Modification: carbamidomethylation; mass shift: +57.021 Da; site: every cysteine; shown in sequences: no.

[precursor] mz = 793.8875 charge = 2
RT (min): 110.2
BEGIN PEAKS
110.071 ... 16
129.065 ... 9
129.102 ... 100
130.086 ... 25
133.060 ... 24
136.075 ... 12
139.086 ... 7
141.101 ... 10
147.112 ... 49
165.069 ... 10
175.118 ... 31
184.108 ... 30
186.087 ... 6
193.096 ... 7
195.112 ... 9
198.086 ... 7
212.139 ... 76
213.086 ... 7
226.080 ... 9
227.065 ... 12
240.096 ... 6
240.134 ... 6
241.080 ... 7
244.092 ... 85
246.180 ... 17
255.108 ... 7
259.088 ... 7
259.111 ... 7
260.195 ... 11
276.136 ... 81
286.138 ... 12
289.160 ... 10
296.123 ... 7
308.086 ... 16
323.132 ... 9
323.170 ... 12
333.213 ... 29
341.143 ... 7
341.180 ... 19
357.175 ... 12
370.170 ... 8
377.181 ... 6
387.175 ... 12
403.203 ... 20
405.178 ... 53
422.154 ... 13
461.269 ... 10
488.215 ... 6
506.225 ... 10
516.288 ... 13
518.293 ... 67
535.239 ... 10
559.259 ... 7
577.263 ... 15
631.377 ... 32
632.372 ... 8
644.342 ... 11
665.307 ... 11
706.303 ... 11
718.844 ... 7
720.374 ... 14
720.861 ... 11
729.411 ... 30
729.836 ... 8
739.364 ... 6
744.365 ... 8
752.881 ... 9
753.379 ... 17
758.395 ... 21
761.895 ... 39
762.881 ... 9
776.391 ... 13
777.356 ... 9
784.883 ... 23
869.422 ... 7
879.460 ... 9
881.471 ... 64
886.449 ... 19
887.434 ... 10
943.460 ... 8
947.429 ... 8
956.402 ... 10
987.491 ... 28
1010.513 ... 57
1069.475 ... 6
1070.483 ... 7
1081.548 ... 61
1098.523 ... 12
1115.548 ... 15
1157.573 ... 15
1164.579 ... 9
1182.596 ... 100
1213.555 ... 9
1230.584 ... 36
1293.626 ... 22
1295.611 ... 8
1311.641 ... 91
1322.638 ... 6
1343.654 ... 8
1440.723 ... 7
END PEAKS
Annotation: 147.112 = y1 +K, 246.180 = y2 +V, 333.213 = y3 +S, 461.269 = y4 +Q, 518.293 = y5 +G, 631.377 = y6 +L, 881.471 = y8 +SY, 1010.513 = y9 +E, 1081.548 = y10 +A, 1182.596 = y11 +T, 1311.641 = y12 +E, 720.374 = y13++ +K, 276.136 = b2 +M(ox)K, 405.178 = b3 +E, 506.225 = b4 +T, 577.263 = b5 +A, 706.303 = b6 +E, 956.402 = b8 +SY, 1069.475 = b9 +L, 535.239 = b9++, 129.102 = y1-H2O, 130.086 = y1-NH3, 1164.579 = y11-H2O, 1293.626 = y12-H2O, 212.139 = b2-CH4SO, 259.111 = b2-NH3, 341.180 = b3-CH4SO, 488.215 = b4-H2O, 559.259 = b5-H2O, 377.181 = a3, 784.883 = precursor-H2O++, 186.087 = internal GQ, 136.075 = imm Y, 1070.483 = b9 iso1
Candidates: {"M(ox)KETAESYLGQSVK": "almost certain"}
Modifications: oxidation on M1; Elemental formula: C67H111N17O25S; Calculated mass: 1585.7658 Da; Bonds covered: 12 of 13; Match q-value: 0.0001; Source protein: Stress-70 protein, mitochondrial (hspa9, Q5XJ12); Residues: 177-190; Taxon: Danio rerio; Order not shown by the fragments: S7-Y8
Probably co-isolated: DQIDQTQNQLNNR (2+, m/z 793.88): 175.118 = y1, 244.092 = b2, 289.160 = y2, 357.175 = b3, 403.203 = y3, 516.288 = y4, 644.342 = y5, 886.449 = y7, 987.491 = y8, 1115.548 = y9, 1230.584 = y10, 1343.654 = y11

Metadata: Material from Danio rerio was analysed. The sample: material: whole brain homogenate. Peptides were generated by digestion with trypsin. Run on Q Exactive.